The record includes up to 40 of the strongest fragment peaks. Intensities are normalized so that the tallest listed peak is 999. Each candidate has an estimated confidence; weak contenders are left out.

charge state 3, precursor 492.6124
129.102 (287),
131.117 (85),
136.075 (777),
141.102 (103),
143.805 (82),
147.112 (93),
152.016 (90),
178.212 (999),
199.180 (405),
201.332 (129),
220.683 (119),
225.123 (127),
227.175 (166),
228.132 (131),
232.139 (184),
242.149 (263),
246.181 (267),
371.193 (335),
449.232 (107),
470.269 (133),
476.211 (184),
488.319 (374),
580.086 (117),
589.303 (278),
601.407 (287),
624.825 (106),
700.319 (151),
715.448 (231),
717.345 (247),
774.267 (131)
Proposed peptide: LQELNYNLK[+114.0429]VK
Confidence: 0.99
Lower-ranked matches: none close
Modified residues: a diglycine remnant of ubiquitin on K9; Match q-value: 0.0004; Source protein: Signal transducer and activator of transcription 1-alpha/beta (STAT1, P42224); Residues whose order the peaks leave open: L1-Q2, L4-Y6
Assignments:
129.102 (287) [y1-H2O],
131.117 (85) [unassigned],
136.075 (777) [imm Y],
141.102 (103) [unassigned],
143.805 (82) [unassigned],
147.112 (93) [y1],
152.016 (90) [unassigned],
178.212 (999) [unassigned],
199.180 (405) [unassigned],
201.332 (129) [unassigned],
220.683 (119) [unassigned],
225.123 (127) [b2-NH3],
227.175 (166) [unassigned],
228.132 (131) [unassigned],
232.139 (184) [unassigned],
242.149 (263) [b2],
246.181 (267) [y2],
371.193 (335) [b3],
449.232 (107) [unassigned],
470.269 (133) [int(NLK[+114.0429])],
476.211 (184) [unassigned],
488.319 (374) [y3],
580.086 (117) [unassigned],
589.303 (278) [unassigned],
601.407 (287) [y4],
624.825 (106) [unassigned],
700.319 (151) [unassigned],
715.448 (231) [y5],
717.345 (247) [unassigned],
774.267 (131) [unassigned]

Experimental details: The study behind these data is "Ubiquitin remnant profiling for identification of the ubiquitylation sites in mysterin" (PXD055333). The sample under study is from Homo sapiens. Recorded for this sample: strain: HEK293T; material: cells; genotype: mysterin RING finger mutant (H4014N) overexpression; extract: K-ε-GG ubiquitin remnant peptide enrichment. Digest: trypsin. MS2 spectra: HCD, acquired on Orbitrap Fusion Lumos.